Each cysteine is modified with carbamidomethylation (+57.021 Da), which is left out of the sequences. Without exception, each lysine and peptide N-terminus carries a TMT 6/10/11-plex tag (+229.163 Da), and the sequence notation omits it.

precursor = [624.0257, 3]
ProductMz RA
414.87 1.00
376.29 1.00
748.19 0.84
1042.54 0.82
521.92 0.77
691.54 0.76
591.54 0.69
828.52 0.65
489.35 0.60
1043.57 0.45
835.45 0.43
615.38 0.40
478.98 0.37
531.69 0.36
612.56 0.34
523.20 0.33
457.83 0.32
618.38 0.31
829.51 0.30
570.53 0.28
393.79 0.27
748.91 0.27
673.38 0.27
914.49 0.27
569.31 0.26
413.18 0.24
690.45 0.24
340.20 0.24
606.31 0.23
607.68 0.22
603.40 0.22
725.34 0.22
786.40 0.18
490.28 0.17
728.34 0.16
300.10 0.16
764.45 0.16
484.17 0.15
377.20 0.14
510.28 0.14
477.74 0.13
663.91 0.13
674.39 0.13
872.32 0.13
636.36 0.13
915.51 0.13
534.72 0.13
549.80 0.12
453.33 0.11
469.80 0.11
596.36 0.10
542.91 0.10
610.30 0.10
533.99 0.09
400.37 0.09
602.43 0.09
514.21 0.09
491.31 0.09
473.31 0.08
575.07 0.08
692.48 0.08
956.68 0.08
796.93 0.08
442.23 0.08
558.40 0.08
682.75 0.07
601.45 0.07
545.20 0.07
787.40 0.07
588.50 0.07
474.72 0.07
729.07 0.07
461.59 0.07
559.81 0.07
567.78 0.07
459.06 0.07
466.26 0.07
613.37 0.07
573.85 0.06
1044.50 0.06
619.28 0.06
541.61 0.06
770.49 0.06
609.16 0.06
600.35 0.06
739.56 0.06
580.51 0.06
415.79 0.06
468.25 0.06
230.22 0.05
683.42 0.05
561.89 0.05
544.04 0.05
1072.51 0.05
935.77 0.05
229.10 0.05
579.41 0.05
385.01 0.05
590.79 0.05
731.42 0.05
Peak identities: y1 376.29; y1 13C 377.20; y5²⁺ 414.87; b6²⁺ 457.83; y6²⁺ 478.98; y2 489.35; y2 13C 490.28; b7²⁺ 521.92; y7-H2O²⁺ 533.99; y7²⁺ 542.91; b8²⁺ 570.53; y3-H2O 600.35; y3 618.38; y3 13C 619.28; y9²⁺ 663.91; b4 673.38; b4 13C 674.39; b10²⁺ 691.54; y4 731.42; b11²⁺ 748.19; b5 786.40; b5 13C 787.40; y5 828.52; y5 13C 829.51; b6 914.49; b6 13C 915.51; y6 956.68; b7 1042.54; b7 13C 1043.57
Hits:
1. QADELQQPLELK [99%]
Modified residues: only the fixed ones
Chemical formula: C77[13C]8H142N18[15N]2O26
Calculated monoisotopic mass: 1869.0613 Da
Matched intensity: 52%
Bonds covered: 9 of 11
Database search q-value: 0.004
Organism: Rattus norvegicus
Stretches of unproven order: Q1-D3

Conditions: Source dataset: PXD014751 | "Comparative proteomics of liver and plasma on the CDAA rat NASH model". In terms of species, the sample is from Rattus norvegicus. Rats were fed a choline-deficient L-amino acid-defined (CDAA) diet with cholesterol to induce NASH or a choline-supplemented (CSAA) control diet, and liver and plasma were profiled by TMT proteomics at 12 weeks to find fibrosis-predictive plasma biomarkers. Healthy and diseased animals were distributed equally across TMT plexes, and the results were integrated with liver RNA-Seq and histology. Sample details: strain: Han Wistar (RjHan:WI); time: 12 weeks on diet; diet: CDAA and CSAA animals mixed in one TMT plex. The sample was digested using trypsin. Instrument and fragmentation method: Orbitrap Fusion Lumos, CID. Fragments were measured at unit resolution, so match them within 0.5 m/z.